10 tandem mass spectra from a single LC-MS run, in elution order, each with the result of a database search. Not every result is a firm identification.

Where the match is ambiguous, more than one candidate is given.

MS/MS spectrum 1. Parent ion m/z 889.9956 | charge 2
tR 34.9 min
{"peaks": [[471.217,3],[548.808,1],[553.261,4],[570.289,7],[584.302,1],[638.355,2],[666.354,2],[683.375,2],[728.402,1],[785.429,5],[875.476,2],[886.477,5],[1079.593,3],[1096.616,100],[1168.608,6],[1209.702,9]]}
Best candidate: IVDNQIPLTGPNSVVGR
Certainty: very likely, 90%
Modified residues: none
Chemical formula: C77H131N23O25
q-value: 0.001
From protein: Superoxide dismutase [Cu-Zn] 2, chloroplastic (CSD2, O78310)
Peptide ends: one end was not made by the enzyme
Order not shown by the fragments: I1-Q5, P7-L8, P11-R17
Peak identities: 548.808 y11++ | 553.261 b5-NH3+ | 570.289 b5+ | 666.354 b6-NH3+ | 683.375 b6+ | 728.402 y7+ | 785.429 y8+ | 886.477 y9+ | 1079.593 y11-NH3+ | 1096.616 y11+ | 1209.702 y12+

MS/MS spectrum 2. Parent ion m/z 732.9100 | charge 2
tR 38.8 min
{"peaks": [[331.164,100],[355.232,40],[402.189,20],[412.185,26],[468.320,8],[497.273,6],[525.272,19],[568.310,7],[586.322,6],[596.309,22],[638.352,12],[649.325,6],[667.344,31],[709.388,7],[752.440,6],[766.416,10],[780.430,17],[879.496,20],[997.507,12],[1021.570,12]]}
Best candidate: IIQLPQGELAAPTN
Certainty: likely, 80%
Peak identities: 331.164 y3+ | 355.232 b3+ | 412.185 internal-PQGE | 468.320 b4+ | 525.272 internal-PQGEL | 568.310 y6-H2O+ | 586.322 y6+ | 596.309 internal-PQGELA | 879.496 b8+ | 997.507 y10+

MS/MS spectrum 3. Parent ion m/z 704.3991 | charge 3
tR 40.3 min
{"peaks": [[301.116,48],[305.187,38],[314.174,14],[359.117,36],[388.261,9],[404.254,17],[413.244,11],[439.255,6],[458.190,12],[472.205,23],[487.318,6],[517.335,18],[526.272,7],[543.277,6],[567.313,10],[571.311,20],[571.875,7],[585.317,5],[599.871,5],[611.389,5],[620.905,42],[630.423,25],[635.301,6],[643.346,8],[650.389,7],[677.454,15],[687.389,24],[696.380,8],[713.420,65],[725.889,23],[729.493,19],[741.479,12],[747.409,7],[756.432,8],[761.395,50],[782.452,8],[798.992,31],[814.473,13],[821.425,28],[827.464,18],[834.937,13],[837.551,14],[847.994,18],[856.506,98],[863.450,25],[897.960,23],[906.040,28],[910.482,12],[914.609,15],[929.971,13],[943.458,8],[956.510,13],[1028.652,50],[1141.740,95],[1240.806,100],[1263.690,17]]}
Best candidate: DANVDDQIVLNK[+57.0215]VLLVGTK
Certainty: very likely, 90%
Modified residues: carbamidomethylation on K12
Chemical formula: C92H159N25O31
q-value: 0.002
Order not shown by the fragments: D1-N3, G17-K19
Peak identities: 301.116 b3+ | 305.187 y3+ | 404.254 y4+ | 458.190 internal-VDDQ | 472.205 internal-DDQI | 517.335 y5+ | 620.905 y11++ | 630.423 y6+ | 677.454 y12++ | 729.493 y7+ | 741.479 y13++ | 798.992 y14++ | 847.994 y15-NH3++ | 856.506 y15++ | 906.040 y16++ | 914.609 y8+ | 1028.652 y9+ | 1141.740 y10+ | 1240.806 y11+

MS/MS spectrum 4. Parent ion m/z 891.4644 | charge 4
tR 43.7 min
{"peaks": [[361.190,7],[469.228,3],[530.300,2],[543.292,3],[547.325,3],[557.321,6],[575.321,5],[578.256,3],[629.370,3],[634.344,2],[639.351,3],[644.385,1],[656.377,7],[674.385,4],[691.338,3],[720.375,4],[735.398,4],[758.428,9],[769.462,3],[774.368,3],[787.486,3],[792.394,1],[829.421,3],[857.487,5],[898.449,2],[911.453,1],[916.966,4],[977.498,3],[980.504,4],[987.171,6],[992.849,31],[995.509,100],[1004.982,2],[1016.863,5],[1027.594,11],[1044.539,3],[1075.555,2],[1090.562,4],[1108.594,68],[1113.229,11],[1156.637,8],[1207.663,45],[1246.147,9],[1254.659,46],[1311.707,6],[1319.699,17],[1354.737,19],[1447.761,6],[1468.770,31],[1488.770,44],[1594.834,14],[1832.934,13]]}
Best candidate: LLDSSAPEELPNHLTLHTFQYEGLVNQIIDR
Certainty: very likely, 90%
Modified residues: none
Chemical formula: C159H248N42O51
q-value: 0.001
From protein: Small ribosomal subunit protein uS4c (rps4, P56799)
Peptide ends: one end was not made by the enzyme
Order not shown by the fragments: L1-A6, P7-L10, P11-L16, H17-T18, G23-L24, V25-R31
Peak identities: 469.228 internal-PEEL | 857.487 y7+ | 916.966 y15++ | 992.849 y25+++ | 1027.594 y9+ | 1156.637 y10+ | 1246.147 y21-NH3++ | 1254.659 y21++ | 1319.699 y11+ | 1447.761 y12+ | 1488.770 y25++ | 1594.834 y13+ | 1832.934 y15+

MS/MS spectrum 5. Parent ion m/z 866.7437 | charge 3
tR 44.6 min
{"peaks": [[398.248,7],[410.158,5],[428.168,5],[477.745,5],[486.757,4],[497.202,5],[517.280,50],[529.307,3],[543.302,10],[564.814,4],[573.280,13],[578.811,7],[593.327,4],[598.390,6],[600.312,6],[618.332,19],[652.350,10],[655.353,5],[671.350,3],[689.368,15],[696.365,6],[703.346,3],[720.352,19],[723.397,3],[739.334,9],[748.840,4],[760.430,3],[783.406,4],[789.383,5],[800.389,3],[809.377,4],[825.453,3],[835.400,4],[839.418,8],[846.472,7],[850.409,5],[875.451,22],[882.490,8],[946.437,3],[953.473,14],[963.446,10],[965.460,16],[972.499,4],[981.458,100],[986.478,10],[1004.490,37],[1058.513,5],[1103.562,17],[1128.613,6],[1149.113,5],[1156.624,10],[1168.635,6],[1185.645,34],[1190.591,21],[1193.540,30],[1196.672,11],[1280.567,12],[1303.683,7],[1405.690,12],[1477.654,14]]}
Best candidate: RW[+15.9949]VDFFNPDSQSVEWATPWSK
Certainty: likely, 70%
Peak identities: 517.280 y4+ | 573.280 b4+ | 600.312 y5-H2O+ | 618.332 y5+ | 671.350 y6-H2O+ | 689.368 y6+ | 703.346 y12++ | 720.352 b5+ | 739.334 b12-H2O++ | 800.389 y14-H2O++ | 809.377 y14++ | 850.409 b6-NH3+ | 875.451 y7+ | 946.437 b15-H2O++ | 953.473 a7+ | 963.446 b7-H2O+ | 981.458 b7+ | 986.478 y8-H2O+ | 1004.490 y8+ | 1103.562 y9+ | 1190.591 y10+ | 1193.540 b9+ | 1280.567 b10+ | 1405.690 y12+ | 1477.654 b12-H2O+

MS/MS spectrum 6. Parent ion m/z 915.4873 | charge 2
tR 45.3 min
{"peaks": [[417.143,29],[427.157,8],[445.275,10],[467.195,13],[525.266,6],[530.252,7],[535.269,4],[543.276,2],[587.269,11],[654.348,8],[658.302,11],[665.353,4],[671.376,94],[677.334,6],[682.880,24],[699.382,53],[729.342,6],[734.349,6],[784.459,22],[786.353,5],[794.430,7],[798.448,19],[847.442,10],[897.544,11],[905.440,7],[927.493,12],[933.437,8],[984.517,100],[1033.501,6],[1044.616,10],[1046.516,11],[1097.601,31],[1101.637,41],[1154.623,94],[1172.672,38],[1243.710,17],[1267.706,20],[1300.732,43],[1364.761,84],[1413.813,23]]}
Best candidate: [+27.9949]-WAMLGAAGFIIPEALNK
Certainty: likely, 80%
Peak identities: 445.275 y4+ | 525.266 internal-PEALN | 530.252 b4+ | 587.269 b5+ | 654.348 y6-NH3+ | 658.302 b6+ | 671.376 y6+ | 729.342 b7+ | 784.459 y7+ | 897.544 y8+ | 905.440 a9+ | 933.437 b9+ | 1044.616 y9+ | 1046.516 b10+ | 1101.637 y10+ | 1172.672 y11+ | 1243.710 y12+ | 1300.732 y13+ | 1413.813 y14+

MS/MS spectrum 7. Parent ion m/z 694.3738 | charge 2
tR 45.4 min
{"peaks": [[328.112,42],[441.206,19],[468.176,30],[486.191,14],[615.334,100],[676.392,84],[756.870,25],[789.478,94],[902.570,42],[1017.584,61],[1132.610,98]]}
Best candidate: TGPDDLIS[+27.9949]TLLSK
Certainty: long shot, 35%
Also possible: TGPDDLISTLLS[+27.9949]K, long shot, 35%; TGPDDLIST[+27.9949]LLSK, long shot, 15%
Too few site-determining ions to place the modification firmly.
Peak identities (top candidate): 468.176 b5-H2O+ | 486.191 b5+ | 615.334 y11++ | 676.392 y6+ | 789.478 y7+ | 902.570 y8+ | 1017.584 y9+ | 1132.610 y10+

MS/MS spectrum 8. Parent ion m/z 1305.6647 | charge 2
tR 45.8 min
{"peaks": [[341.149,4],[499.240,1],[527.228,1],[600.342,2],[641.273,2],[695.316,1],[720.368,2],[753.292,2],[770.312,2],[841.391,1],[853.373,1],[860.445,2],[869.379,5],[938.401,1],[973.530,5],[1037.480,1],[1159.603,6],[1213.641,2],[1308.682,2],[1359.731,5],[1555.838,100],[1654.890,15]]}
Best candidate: SVPQDWNEVPVSIADLGGTEIDLR
Certainty: very likely, 90%
Modified residues: none
Chemical formula: C114H180N30O40
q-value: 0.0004
Peptide ends: one end was not made by the enzyme
Order not shown by the fragments: S1-E8, P10-V11, S12-I13, A14-D15, G17-R24
Peak identities: 527.228 internal-PQDW | 641.273 internal-PQDWN | 695.316 b6-H2O+ | 770.312 internal-PQDWNE | 860.445 y8+ | 938.401 b8-H2O+ | 973.530 y9+ | 1037.480 b9-H2O+ | 1159.603 y11+ | 1359.731 y13+ | 1555.838 y15+ | 1654.890 y16+

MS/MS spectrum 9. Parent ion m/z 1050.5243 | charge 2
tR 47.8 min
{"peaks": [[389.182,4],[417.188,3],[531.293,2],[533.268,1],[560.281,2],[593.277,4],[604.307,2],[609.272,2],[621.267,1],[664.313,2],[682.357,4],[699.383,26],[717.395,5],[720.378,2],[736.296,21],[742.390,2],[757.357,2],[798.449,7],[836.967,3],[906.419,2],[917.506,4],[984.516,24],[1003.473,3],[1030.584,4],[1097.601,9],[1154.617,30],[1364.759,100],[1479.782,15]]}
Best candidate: PGDFGFDPLGLGEVPANLER
Certainty: very likely, 90%
Modified residues: none
Chemical formula: C95H142N24O30
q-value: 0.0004
From protein: Chlorophyll a-b binding protein 6, chloroplastic (LHCA1, Q01667)
Peptide ends: one end was not made by the enzyme
Order not shown by the fragments: P1-F6, P8-L9, G12-E13, P15-A16, N17-R20
Peak identities: 531.293 y4+ | 593.277 a6+ | 621.267 b6+ | 682.357 y6-NH3+ | 699.383 y6+ | 736.296 b7+ | 798.449 y7+ | 984.516 y9+ | 1097.601 y10+ | 1154.617 y11+ | 1364.759 y13+ | 1479.782 y14+

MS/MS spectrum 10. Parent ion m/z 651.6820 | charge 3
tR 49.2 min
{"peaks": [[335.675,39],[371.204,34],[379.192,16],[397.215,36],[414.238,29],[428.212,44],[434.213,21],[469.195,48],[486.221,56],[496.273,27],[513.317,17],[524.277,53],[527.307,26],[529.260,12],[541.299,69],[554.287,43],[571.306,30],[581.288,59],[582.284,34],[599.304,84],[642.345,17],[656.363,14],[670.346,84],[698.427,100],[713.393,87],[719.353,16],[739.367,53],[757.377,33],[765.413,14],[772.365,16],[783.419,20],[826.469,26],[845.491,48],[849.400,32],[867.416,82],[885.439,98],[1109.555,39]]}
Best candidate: QLEDIASQLELGE[-18.0106]IQLAT
Certainty: long shot, 35%
Also possible: QLEDIASQLELGEIQLAT[-18.0106], long shot, 30%; QLEDIASQLE[-18.0106]LGEIQLAT, long shot, 15%
Too few site-determining ions to place the modification firmly.
From protein: ATP synthase subunit delta, chloroplastic (ATPD, Q9SSS9)
Peak identities (top candidate): 414.238 y4-H2O+ | 469.195 b4-NH3+ | 486.221 b4+ | 581.288 b5-H2O+ | 582.284 b5-NH3+ | 599.304 b5+ | 642.345 a6+ | 656.363 y6+ | 670.346 b6+ | 713.393 y7+ | 739.367 b7-H2O+ | 757.377 b7+ | 826.469 y8+ | 867.416 b8-H2O+ | 885.439 b8+ | 1109.555 b10-H2O+

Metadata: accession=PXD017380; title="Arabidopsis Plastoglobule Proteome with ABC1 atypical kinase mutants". The analysed material came from Arabidopsis thaliana. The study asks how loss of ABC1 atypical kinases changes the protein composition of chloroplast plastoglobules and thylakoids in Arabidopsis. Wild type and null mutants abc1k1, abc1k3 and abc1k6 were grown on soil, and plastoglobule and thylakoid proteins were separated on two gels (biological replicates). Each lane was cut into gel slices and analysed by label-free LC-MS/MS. Conditions of this sample: strain: Col-0; time: 2.5 weeks growth; medium: soil, 16 hour photoperiod. Digest: trypsin. The spectra were recorded on Q Exactive.